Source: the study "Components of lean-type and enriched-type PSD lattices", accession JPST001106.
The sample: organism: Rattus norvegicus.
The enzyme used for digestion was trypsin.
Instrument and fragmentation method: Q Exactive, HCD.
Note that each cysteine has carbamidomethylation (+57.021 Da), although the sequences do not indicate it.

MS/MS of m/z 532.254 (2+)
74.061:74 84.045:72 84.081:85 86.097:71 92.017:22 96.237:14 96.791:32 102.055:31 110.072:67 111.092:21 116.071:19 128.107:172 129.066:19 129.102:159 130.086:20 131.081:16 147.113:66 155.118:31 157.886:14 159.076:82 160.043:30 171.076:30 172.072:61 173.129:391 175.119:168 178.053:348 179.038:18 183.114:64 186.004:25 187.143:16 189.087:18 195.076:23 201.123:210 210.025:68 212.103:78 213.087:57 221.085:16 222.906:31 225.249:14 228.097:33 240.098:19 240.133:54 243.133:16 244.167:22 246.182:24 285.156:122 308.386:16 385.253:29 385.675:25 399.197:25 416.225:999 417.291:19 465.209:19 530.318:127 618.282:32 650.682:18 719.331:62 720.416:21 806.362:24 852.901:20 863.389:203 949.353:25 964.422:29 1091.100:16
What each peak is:
175.119	y1
416.225	y4
618.282	y6
719.331	y7
806.362	y8
863.389	y9
201.123	b2
399.197	y4-NH3
183.114	b2-H2O
240.133	b3-H2O
173.129	a2
131.081	internal-TG-CO
159.076	internal-TG
171.076	internal-ST-H2O
189.087	internal-ST
213.087	internal-DP
74.061	imm. T
Sequence: VTGSTSDPGSR [confident]
Modified residues: none
Calculated monoisotopic mass: 1062.4942 Da
Matched intensity: 53%
Measured neutral mass: 1062.493 Da